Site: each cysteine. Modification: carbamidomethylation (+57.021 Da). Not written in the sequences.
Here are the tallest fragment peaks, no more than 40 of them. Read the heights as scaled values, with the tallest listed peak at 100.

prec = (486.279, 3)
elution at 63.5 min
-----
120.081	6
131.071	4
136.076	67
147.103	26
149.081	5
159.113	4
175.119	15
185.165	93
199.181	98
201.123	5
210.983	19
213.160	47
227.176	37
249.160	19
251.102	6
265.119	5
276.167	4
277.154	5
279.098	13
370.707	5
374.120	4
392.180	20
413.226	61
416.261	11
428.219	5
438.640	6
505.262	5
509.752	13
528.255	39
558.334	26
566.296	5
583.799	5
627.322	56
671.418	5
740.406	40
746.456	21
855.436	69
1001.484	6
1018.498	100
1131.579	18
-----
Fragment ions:
- y1+, 175.119
- y2+, 276.167
- y3+, 413.226
- y4+, 528.255
- y5+, 627.322
- y6+, 740.406
- y6++, 370.707
- y7+, 855.436
- y7++, 428.219
- y8+, 1018.498
- y8++, 509.752
- y9+, 1131.579
- y9++, 566.296
- b2+, 213.160
- a2+, 185.165
- int(LI-CO), 199.181
- int(LI), 227.176
- int(IY-CO), 249.160
- int(YD-CO), 251.102
- int(IY), 277.154
- int(YD), 279.098
- int(IYD), 392.180
- imm. Y, 136.076
First choice: VLIIYDIVDHTR
Match confidence: 99%
Mods: none; Calculated monoisotopic mass: 1455.8086 Da; Explained intensity: 84%; Protein match: DUF1344 domain-containing protein (BruAb1_0449, Q57ET9); Protein's organism: Brucella abortus; Neutral mass: 1455.815 Da; Order not shown by the fragments: V1-L2

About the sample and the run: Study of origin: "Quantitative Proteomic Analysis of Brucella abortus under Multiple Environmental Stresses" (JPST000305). The biological material was derived from Brucella abortus. Experimental condition: strain: 104-M; material: cells. Digested with trypsin. Acquired on Q Exactive.